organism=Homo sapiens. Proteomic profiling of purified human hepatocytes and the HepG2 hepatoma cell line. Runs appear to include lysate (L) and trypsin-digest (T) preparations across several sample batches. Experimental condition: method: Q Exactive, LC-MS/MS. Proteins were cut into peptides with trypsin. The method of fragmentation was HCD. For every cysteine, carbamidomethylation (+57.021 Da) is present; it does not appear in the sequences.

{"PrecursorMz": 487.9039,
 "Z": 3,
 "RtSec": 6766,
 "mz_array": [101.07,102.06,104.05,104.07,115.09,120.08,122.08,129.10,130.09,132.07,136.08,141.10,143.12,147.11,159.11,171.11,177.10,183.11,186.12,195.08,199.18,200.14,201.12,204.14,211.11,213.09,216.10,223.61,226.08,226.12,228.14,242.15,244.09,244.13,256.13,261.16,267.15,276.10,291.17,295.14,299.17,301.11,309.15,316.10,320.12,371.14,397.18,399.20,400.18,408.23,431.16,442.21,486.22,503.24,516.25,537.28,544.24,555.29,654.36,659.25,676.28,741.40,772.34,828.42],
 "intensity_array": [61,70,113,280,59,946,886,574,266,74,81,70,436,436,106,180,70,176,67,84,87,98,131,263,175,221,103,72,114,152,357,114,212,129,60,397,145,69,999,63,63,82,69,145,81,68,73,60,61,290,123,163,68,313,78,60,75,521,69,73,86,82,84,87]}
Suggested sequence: AVQM[Oxidation]GMSSVFFNK 75% or AVQMGM[Oxidation]SSVFFNK 20%
Same sequence; the site is what is uncertain.
Protein match: Cytosolic 10-formyltetrahydrofolate dehydrogenase (ALDH1L1, O75891)
Measured neutral mass: 1460.690 Da
Ion assignments, taking the likeliest candidate:
y1	147.11
y2	261.16
y3	408.23
y4	555.29
y5	654.36
y6	741.40
y7	828.42
b2	171.11
b3	299.17
y1-H2O	129.10
y1-NH3	130.09
y2-NH3	244.13
a2	143.12
int GMS	276.10
imm Q	101.07
imm M	104.05
imm F	120.08